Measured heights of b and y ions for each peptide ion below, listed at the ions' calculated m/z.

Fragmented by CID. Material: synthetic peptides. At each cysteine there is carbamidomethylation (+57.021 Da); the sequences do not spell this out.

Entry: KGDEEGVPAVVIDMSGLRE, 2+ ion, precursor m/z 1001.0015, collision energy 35
301.151 (rel. 1) "b3+"
304.162 (rel. 1) "y2+"
417.246 (rel. 1) "y3+"
430.193 (rel. 1) "b4+"
442.211 (rel. 1) "b9++"
474.267 (rel. 1) "y4+"
491.746 (rel. 1) "b10++"
510.263 (rel. 1) "y9++"
541.280 (rel. 2) "b11++"
559.236 (rel. 3) "b5+"
561.299 (rel. 2) "y5+"
595.316 (rel. 1) "y11++"
616.257 (rel. 1) "b6+"
643.842 (rel. 1) "y12++"
655.335 (rel. 1) "b13++"
692.340 (rel. 21) "y6+"
693.376 (rel. 4) "y13++"
715.326 (rel. 28) "b7+"
721.887 (rel. 1) "y14++"
764.372 (rel. 1) "b15++"
786.409 (rel. 1) "y15++"
807.367 (rel. 6) "y7+"
812.378 (rel. 1) "b8+"
849.424 (rel. 1) "b17++"
850.930 (rel. 1) "y16++"
883.416 (rel. 3) "b9+"
908.443 (rel. 1) "y17++"
920.451 (rel. 7) "y8+"
927.475 (rel. 8) "b18++"
936.954 (rel. 4) "y18++"
982.484 (rel. 7) "b10+"
1019.519 (rel. 12) "y9+"
1081.552 (rel. 4) "b11+"
1118.587 (rel. 4) "y10+"
1189.625 (rel. 2) "y11+"
1194.636 (rel. 3) "b12+"
1286.677 (rel. 100) "y12+"
1309.663 (rel. 11) "b13+"
1385.746 (rel. 3) "y13+"
1440.704 (rel. 1) "b14+"
1442.767 (rel. 9) "y14+"
1527.736 (rel. 1) "b15+"
1571.810 (rel. 3) "y15+"
1584.757 (rel. 1) "b16+"
1697.841 (rel. 1) "b17+"
1700.852 (rel. 4) "y16+"
1815.879 (rel. 1) "y17+"
1872.901 (rel. 1) "y18+"

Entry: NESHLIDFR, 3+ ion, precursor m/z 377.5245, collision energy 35
161.597 (rel. 1) "y2++"
175.119 (rel. 2) "y1+"
219.111 (rel. 6) "y3++"
234.596 (rel. 1) "b4++"
244.093 (rel. 10) "b2+"
275.653 (rel. 1) "y4++"
291.138 (rel. 1) "b5++"
322.187 (rel. 30) "y2+"
331.125 (rel. 6) "b3+"
332.195 (rel. 4) "y5++"
347.680 (rel. 2) "b6++"
400.724 (rel. 2) "y6++"
405.193 (rel. 17) "b7++"
437.214 (rel. 41) "y3+"
444.240 (rel. 100) "y7++"
468.184 (rel. 3) "b4+"
508.762 (rel. 32) "y8++"
550.298 (rel. 7) "y4+"
581.268 (rel. 1) "b5+"
663.382 (rel. 2) "y5+"
694.352 (rel. 1) "b6+"
800.441 (rel. 1) "y6+"

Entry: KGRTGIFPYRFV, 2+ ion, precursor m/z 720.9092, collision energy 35
265.155 (rel. 3) "y2+"
307.193 (rel. 1) "b6++"
342.225 (rel. 14) "b3+"
380.727 (rel. 2) "b7++"
421.256 (rel. 7) "y3+"
429.253 (rel. 5) "b8++"
443.272 (rel. 4) "b4+"
471.266 (rel. 3) "y7++"
499.777 (rel. 3) "y8++"
500.294 (rel. 5) "b5+"
510.785 (rel. 7) "b9++"
550.300 (rel. 3) "y9++"
584.319 (rel. 7) "y4+"
588.835 (rel. 72) "b10++"
613.378 (rel. 23) "b6+"
628.351 (rel. 34) "y10++"
656.862 (rel. 33) "y11++"
662.370 (rel. 100) "b11++"
681.372 (rel. 79) "y5+"
760.446 (rel. 47) "b7+"
828.440 (rel. 35) "y6+"
857.499 (rel. 6) "b8+"
941.524 (rel. 10) "y7+"
998.546 (rel. 30) "y8+"
1020.562 (rel. 17) "b9+"
1099.594 (rel. 59) "y9+"
1176.664 (rel. 1) "b10+"
1255.695 (rel. 1) "y10+"
1312.716 (rel. 2) "y11+"
1323.732 (rel. 1) "b11+"

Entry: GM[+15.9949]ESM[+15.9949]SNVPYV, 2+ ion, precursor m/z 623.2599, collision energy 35
205.064 (rel. 2) "b2+"
281.150 (rel. 5) "y2+"
334.107 (rel. 3) "b3+"
378.202 (rel. 100) "y3+"
421.139 (rel. 2) "b4+"
477.271 (rel. 19) "y4+"
568.174 (rel. 12) "b5+"
591.314 (rel. 19) "y5+"
655.206 (rel. 2) "b6+"
678.346 (rel. 12) "y6+"
769.249 (rel. 14) "b7+"
825.381 (rel. 2) "y7+"
868.318 (rel. 91) "b8+"
912.413 (rel. 2) "y8+"
965.370 (rel. 3) "b9+"
1041.456 (rel. 3) "y9+"
1128.434 (rel. 3) "b10+"

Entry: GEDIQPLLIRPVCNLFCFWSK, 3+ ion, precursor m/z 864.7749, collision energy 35
284.150 (rel. 3) "y4++"
302.098 (rel. 50) "b3+"
415.182 (rel. 39) "b4+"
420.224 (rel. 5) "y3+"
494.241 (rel. 4) "y7++"
543.241 (rel. 72) "b5+"
551.263 (rel. 2) "y8++"
567.293 (rel. 3) "y4+"
568.327 (rel. 11) "b10++"
631.278 (rel. 2) "y9++"
640.294 (rel. 5) "b6+"
666.388 (rel. 3) "b12++"
727.323 (rel. 26) "y5+"
729.339 (rel. 17) "y11++"
753.378 (rel. 17) "b7+"
803.424 (rel. 5) "b14++"
807.389 (rel. 100) "y12++"
874.392 (rel. 16) "y6+"
920.473 (rel. 59) "y14++"
933.501 (rel. 9) "b16++"
977.016 (rel. 21) "y15++"
979.546 (rel. 33) "b9+"
987.476 (rel. 5) "y7+"
1013.516 (rel. 4) "b17++"
1087.050 (rel. 7) "b18++"
1101.519 (rel. 3) "y8+"
1135.647 (rel. 8) "b10+"
1223.606 (rel. 3) "b20++"
1232.700 (rel. 3) "b11+"
1261.549 (rel. 2) "y9+"
1457.670 (rel. 15) "y11+"

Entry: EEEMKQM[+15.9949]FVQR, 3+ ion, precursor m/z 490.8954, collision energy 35
152.092 (rel. 1) "y2++"
175.119 (rel. 4) "y1+"
201.627 (rel. 6) "y3++"
259.092 (rel. 2) "b2+"
275.161 (rel. 13) "y4++"
303.178 (rel. 35) "y2+"
324.139 (rel. 1) "b5++"
348.679 (rel. 14) "y5++"
388.135 (rel. 1) "b3+"
388.168 (rel. 1) "b6++"
402.246 (rel. 64) "y3+"
412.708 (rel. 25) "y6++"
461.686 (rel. 7) "b7++"
476.755 (rel. 100) "y7++"
519.176 (rel. 1) "b4+"
535.220 (rel. 5) "b8++"
542.276 (rel. 58) "y8++"
549.314 (rel. 74) "y4+"
584.754 (rel. 1) "b9++"
606.797 (rel. 43) "y9++"
647.271 (rel. 2) "b5+"
648.784 (rel. 1) "b10++"
671.318 (rel. 1) "y10++"
696.350 (rel. 7) "y5+"
775.329 (rel. 1) "b6+"
824.408 (rel. 1) "y6+"
922.365 (rel. 1) "b7+"
1069.433 (rel. 1) "b8+"

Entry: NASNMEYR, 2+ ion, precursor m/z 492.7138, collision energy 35
175.119 (rel. 16) "y1+"
186.087 (rel. 24) "b2+"
273.119 (rel. 3) "b3+"
338.182 (rel. 18) "y2+"
387.162 (rel. 7) "b4+"
400.174 (rel. 9) "y6++"
435.692 (rel. 16) "y7++"
467.225 (rel. 30) "y3+"
518.203 (rel. 6) "b5+"
598.265 (rel. 18) "y4+"
647.245 (rel. 6) "b6+"
712.308 (rel. 29) "y5+"
799.340 (rel. 100) "y6+"
810.309 (rel. 7) "b7+"
870.377 (rel. 2) "y7+"

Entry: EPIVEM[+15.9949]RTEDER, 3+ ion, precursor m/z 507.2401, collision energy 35
175.119 (rel. 1) "y1+"
210.098 (rel. 1) "y3++"
227.103 (rel. 1) "b2+"
274.619 (rel. 1) "y4++"
304.162 (rel. 6) "y2+"
325.143 (rel. 1) "y5++"
340.187 (rel. 1) "b3+"
403.194 (rel. 9) "y6++"
419.188 (rel. 6) "y3+"
439.255 (rel. 1) "b4+"
476.711 (rel. 26) "y7++"
486.745 (rel. 1) "b8++"
541.233 (rel. 100) "y8++"
548.231 (rel. 3) "y4+"
551.266 (rel. 2) "b9++"
568.298 (rel. 1) "b5+"
590.767 (rel. 35) "y9++"
608.779 (rel. 3) "b10++"
647.309 (rel. 15) "y10++"
649.279 (rel. 2) "y5+"
673.301 (rel. 1) "b11++"
715.333 (rel. 1) "b6+"

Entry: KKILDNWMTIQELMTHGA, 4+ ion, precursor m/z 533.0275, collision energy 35
161.793 (rel. 1) "b4+++"
193.095 (rel. 1) "y4++"
200.136 (rel. 1) "b5+++"
238.150 (rel. 1) "b6+++"
242.186 (rel. 1) "b4++"
257.197 (rel. 1) "b2+"
258.615 (rel. 4) "y5++"
284.135 (rel. 2) "y3+"
300.176 (rel. 1) "b7+++"
315.157 (rel. 5) "y6++"
370.281 (rel. 2) "b3+"
377.539 (rel. 2) "b9+++"
379.679 (rel. 2) "y7++"
385.183 (rel. 16) "y4+"
443.708 (rel. 8) "y8++"
449.761 (rel. 1) "b7++"
457.920 (rel. 19) "b11+++"
483.365 (rel. 2) "b4+"
500.250 (rel. 2) "y9++"
500.934 (rel. 35) "b12+++"
515.281 (rel. 9) "b8++"
516.224 (rel. 49) "y5+"
538.629 (rel. 10) "b13+++"
550.774 (rel. 1) "y10++"
565.805 (rel. 13) "b9++"
582.309 (rel. 7) "b14+++"
598.392 (rel. 1) "b5+"
616.294 (rel. 5) "y11++"
622.347 (rel. 48) "b10++"
629.308 (rel. 14) "y6+"
661.678 (rel. 14) "b16+++"
667.669 (rel. 1) "y17+++"
680.685 (rel. 4) "b17+++"
686.376 (rel. 14) "b11++"
709.334 (rel. 1) "y12++"
712.435 (rel. 1) "b6+"
750.898 (rel. 100) "b12++"
758.350 (rel. 17) "y7+"
766.355 (rel. 1) "y13++"
807.440 (rel. 26) "b13++"
872.960 (rel. 1) "b14++"
880.411 (rel. 1) "y15++"
886.409 (rel. 3) "y8+"
898.515 (rel. 1) "b7+"
923.484 (rel. 1) "b15++"
999.493 (rel. 1) "y9+"
1020.524 (rel. 1) "b17++"
1029.555 (rel. 1) "b8+"
1100.541 (rel. 1) "y10+"
1130.603 (rel. 1) "b9+"